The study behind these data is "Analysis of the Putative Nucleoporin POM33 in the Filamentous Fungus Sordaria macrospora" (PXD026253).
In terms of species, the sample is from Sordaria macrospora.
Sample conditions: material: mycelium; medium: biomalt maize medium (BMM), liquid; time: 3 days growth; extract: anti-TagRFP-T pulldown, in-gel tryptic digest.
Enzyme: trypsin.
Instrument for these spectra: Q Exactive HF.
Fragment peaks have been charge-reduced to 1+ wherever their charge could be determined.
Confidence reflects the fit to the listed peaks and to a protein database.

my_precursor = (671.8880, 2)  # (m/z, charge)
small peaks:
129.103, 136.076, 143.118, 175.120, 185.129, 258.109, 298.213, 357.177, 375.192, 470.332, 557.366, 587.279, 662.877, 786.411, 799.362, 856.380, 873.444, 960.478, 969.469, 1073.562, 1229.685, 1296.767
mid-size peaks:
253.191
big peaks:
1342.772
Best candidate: not identified